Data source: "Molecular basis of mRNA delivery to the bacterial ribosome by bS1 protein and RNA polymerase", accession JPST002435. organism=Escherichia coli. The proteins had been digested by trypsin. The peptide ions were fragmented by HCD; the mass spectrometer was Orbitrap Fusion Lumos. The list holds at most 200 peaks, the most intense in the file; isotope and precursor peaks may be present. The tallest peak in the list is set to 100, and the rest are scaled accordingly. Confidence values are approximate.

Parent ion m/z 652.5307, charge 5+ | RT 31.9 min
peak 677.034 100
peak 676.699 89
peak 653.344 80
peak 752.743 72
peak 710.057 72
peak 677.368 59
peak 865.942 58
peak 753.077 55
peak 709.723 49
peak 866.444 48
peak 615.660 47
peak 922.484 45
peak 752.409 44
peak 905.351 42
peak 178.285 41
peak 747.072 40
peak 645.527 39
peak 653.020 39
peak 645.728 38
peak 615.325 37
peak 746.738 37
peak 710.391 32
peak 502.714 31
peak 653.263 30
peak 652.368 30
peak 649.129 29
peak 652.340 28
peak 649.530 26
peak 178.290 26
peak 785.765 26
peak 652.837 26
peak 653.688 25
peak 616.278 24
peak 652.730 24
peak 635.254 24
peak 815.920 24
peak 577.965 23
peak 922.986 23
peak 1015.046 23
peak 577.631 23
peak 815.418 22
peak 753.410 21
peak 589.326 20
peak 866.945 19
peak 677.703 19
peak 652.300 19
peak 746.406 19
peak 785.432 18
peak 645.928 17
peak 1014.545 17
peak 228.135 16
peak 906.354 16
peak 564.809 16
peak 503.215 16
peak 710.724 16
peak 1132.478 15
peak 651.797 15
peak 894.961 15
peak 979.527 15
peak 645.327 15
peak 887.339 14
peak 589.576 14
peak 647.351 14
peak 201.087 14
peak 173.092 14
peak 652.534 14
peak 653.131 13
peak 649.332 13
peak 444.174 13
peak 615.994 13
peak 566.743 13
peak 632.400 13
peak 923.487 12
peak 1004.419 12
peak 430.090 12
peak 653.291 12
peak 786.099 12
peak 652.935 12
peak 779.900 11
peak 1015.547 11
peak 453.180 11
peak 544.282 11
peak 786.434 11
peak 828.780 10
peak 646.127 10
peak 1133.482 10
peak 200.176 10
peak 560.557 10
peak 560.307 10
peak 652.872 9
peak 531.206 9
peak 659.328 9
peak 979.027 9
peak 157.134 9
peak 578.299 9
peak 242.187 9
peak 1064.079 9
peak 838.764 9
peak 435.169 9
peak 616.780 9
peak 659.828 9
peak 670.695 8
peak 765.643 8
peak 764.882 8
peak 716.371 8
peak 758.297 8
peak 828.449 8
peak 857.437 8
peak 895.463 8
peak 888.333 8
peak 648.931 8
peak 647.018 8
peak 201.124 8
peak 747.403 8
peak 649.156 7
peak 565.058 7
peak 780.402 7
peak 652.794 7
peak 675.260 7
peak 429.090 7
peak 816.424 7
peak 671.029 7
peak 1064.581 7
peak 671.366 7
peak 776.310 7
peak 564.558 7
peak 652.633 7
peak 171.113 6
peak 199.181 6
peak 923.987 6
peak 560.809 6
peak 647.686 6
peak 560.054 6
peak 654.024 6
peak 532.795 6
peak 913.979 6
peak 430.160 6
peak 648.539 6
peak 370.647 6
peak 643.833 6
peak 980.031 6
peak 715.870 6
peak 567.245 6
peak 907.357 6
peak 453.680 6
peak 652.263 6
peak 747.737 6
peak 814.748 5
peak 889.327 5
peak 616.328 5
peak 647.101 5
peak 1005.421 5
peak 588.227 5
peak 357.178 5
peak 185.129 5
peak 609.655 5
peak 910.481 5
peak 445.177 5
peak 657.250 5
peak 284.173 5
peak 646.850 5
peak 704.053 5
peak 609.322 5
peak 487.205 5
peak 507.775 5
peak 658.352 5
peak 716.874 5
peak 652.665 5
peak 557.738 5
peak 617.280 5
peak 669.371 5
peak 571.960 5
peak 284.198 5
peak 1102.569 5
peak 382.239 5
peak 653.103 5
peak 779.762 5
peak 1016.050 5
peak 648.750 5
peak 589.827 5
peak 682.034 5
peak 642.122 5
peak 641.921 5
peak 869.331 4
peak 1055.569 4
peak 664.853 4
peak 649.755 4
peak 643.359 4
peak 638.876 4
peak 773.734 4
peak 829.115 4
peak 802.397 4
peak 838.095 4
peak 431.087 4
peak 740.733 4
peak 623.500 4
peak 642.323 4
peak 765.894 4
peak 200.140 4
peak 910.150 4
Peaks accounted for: no ion series assigned
Possible peptides: unassigned
Neutral mass: 3257.617 Da